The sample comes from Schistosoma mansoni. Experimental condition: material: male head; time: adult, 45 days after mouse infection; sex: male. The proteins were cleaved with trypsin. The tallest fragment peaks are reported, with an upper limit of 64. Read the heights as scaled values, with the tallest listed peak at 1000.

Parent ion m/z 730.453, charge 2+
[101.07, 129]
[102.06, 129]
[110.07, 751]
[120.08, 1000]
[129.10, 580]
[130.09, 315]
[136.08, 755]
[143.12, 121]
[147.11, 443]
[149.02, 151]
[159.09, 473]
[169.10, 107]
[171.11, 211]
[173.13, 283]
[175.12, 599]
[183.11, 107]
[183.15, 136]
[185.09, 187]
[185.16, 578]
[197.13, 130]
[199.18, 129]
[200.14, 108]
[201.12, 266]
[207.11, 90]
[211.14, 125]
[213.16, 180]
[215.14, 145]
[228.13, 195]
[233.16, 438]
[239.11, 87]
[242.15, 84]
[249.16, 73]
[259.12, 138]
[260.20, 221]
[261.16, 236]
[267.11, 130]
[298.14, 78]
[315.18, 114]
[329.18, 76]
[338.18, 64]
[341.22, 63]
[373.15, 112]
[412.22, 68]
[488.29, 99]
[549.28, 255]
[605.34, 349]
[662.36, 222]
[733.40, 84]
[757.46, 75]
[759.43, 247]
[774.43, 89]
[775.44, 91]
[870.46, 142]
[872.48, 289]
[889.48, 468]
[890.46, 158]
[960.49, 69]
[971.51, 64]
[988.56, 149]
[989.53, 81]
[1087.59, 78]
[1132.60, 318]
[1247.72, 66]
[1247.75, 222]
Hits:
1. VLPSLNHLINVLK - fairly confident
Modified residues: none | Elemental formula: C68H118N18O17 | Theoretical neutral mass: 1458.8922 Da | Intensity explained: 23% | Cleavages seen: 3 of 12 | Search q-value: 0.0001 | Residues the ladder does not order: V1-L2, P3-V11
Peak assignments: H immonium = 110.07, y1-H2O = 129.10, a2 = 185.16, y1 = 147.11, y1-NH3 = 130.09, y11 = 1247.75, y2 = 260.20, b2 = 213.16